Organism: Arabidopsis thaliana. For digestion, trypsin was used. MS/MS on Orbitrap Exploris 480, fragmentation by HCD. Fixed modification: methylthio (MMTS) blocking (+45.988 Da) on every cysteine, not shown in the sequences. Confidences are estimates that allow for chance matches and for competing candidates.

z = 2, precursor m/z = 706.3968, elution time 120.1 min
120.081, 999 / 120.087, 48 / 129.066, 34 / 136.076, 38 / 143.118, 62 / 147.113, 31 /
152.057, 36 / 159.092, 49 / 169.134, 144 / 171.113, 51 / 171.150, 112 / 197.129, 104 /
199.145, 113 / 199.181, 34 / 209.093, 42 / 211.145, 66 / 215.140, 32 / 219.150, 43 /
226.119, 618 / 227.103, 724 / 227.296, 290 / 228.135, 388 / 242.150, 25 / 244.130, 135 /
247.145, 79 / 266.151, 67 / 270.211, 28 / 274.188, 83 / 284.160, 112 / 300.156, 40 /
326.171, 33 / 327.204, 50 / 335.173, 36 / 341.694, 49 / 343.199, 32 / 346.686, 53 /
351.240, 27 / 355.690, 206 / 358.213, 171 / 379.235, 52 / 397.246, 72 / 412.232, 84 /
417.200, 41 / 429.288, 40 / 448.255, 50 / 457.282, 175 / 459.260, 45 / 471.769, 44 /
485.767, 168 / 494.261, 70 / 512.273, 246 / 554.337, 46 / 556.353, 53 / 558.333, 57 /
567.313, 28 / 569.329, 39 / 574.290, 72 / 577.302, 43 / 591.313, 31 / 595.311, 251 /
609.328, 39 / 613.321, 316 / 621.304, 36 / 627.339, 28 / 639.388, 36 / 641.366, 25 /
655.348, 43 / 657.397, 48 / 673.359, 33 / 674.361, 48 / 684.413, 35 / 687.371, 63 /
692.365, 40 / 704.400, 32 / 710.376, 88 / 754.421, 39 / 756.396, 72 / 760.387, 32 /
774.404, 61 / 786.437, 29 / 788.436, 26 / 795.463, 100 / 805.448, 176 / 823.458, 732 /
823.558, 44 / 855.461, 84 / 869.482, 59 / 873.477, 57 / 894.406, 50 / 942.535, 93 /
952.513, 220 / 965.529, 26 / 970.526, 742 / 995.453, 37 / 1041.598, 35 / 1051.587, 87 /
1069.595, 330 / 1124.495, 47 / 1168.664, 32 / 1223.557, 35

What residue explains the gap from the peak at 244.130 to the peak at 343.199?
Gap of 99.069 observed, consistent with residue mass 99.068 for valine (V).

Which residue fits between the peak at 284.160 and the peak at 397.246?
Gap: 113.086 | Match: leucine or isoleucine (L/I) | Residue mass: 113.084

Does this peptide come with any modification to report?
None to report.

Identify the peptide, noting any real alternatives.
PVSLDTPLFVVQP - 0.99

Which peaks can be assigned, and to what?
y2 244.130
y3 343.199
b2 197.129
b3 284.160
b4 397.246
b5 512.273
b6 613.321
b7 710.376
b8 823.458
b9 970.526
b10 1069.595
b11 1168.664
y2-H2O 226.119
y2-NH3 227.103
y3-NH3 326.171
b3-H2O 266.151
b4-H2O 379.235
b5-H2O 494.261
b6-H2O 595.311
b7-H2O 692.365
b8-H2O 805.448
b9-H2O 952.513
b10-H2O 1051.587
a2 169.134
a8 795.463
a9 942.535
a10 1041.598
int. VV-CO 171.150
int. VV 199.145
int. PL 211.145
int. FV-CO 219.150
int. VQ 228.135
int. FV 247.145
int. VVQ 327.204
int. PLF 358.213
int. SLDT 417.200
int. PLFV 457.282
int. TPLF 459.260
int. PLFVV 556.353
int. PLFVVQ 684.413
imm(F) 120.081

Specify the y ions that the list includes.
y2 and y3.

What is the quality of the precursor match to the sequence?
The theoretical m/z is 706.3952, which gives an error of +2.3 ppm.

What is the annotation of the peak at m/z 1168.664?
The annotation at m/z 1168.664 is b11, which stands for the first 11 residues (PVSLDTPLFVV), charge 1+.